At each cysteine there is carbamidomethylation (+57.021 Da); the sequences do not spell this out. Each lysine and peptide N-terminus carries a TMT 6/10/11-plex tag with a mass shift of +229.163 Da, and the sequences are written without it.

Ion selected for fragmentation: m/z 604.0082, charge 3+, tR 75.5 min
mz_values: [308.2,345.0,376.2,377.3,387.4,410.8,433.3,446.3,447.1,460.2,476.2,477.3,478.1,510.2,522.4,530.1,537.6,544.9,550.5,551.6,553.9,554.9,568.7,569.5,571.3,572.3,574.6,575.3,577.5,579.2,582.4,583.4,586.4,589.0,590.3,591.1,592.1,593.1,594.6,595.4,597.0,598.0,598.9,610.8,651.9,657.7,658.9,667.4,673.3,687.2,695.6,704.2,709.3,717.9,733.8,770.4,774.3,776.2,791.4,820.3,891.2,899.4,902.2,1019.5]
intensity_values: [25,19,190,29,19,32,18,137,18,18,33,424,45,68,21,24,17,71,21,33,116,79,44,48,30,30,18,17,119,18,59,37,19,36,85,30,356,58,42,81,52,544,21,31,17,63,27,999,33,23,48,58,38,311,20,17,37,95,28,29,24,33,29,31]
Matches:
1. ESVQFAQSNLTK, high, 99%
Elemental formula: C74[13C]8H134N18[15N]2O25 | Monoisotopic mass: 1809.0038 Da | Error: -0.6 ppm | Backbone bonds with an ion: 7 of 11 | Organism: Mus musculus | Neutral mass: 1809.003 Da | Residues whose order the peaks leave open: E1-Q4, A6-Q7
Fragment matches: 376.2 y1, 477.3 y2, 590.3 y3, 791.4 y5, 569.5 y8 2+, 673.3 b4, 820.3 b5, 1019.5 b7, 510.2 b7 2+, 553.9 b8 2+, 610.8 b9 2+, 667.4 b10 2+, 717.9 b11 2+, 572.3 y3-H2O, 446.3 b6 2+ or b2, 598.0 prec-H2O 3+, 377.3 y1 isotope, 478.1 y2 isotope, 591.1 y3 isotope

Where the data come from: This one is from Mus musculus. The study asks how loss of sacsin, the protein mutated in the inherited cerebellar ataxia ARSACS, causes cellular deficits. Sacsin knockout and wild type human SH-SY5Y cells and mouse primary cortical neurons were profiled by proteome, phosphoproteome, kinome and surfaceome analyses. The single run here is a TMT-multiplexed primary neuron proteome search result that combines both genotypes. Digestion was done with trypsin. The fragments were produced by CID. Fragment tolerance: 0.5 m/z.